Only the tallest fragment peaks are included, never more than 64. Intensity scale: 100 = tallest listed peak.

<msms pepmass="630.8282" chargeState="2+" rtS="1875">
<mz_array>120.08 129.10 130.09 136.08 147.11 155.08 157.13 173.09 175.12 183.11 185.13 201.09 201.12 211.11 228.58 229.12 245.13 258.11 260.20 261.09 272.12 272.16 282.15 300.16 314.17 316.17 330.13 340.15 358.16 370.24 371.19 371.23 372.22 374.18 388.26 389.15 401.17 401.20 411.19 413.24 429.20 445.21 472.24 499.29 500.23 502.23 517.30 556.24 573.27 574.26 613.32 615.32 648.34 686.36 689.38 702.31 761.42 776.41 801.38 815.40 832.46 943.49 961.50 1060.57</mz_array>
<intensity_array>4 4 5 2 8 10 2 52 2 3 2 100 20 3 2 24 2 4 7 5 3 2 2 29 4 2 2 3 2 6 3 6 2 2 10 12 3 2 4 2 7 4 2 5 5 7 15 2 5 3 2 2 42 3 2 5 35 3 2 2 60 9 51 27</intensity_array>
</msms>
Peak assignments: y1 +K 147.11 | y2 +L 260.20 | y3 +Q 388.26 | y4 +E 517.30 | y5 +M 648.34 | y6 +I 761.42 | y7 +A 832.46 | y8 +E 961.50 | y9 +V 1060.57 | b2 +AE 201.09 | b3 +V 300.16 | b4 +E 429.20 | b5 +A 500.23 | b6 +I 613.32 | y1-H2O 129.10 | y1-NH3 130.09 | y3-H2O 370.24 | y3-NH3 371.23 | y4-H2O 499.29 | y8-H2O 943.49 | b3-H2O 282.15 | b4-H2O 411.19 | a2 173.09 | a3 272.16 | a4 401.20 | a5 472.24 | internal AI-CO 157.13 | internal AI 185.13 | internal EV-CO 201.12 | internal EV-H2O 211.11 | internal EV 229.12 | internal IM 245.13 | internal EQ 258.11 | internal ME 261.09 | internal EAI 314.17 | internal AIM 316.17 | internal EVE-H2O 340.15 | internal EVE 358.16 | internal EQL 371.19 | internal IME 374.18 | internal MEQ 389.15 | internal VEAI 413.24 | internal EAIM 445.21 | internal IMEQ 502.23
Proposed peptide: AEVEAIMEQLK (confidence 99%)
PTMs: none; Formula: C54H93N13O19S; Theoretical neutral mass: 1259.6431 Da; Error: -1.0 ppm; From protein: Outer dense fiber protein 2 (ODF2, Q5BJF6); Position in protein: 379-389; Organism: Homo sapiens

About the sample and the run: The biological source of the sample is Homo sapiens. The study characterises the protein content of stress granules in a neural human cell model carrying wild-type FUS or the ALS-linked FUS P525L mutant. Stress granules induced by arsenite were immunoprecipitated through GFP-tagged G3BP1, with beads-only controls, in triplicate. Proteolysis was carried out with trypsin. Spectra from Orbitrap Exploris 480, fragmentation method HCD.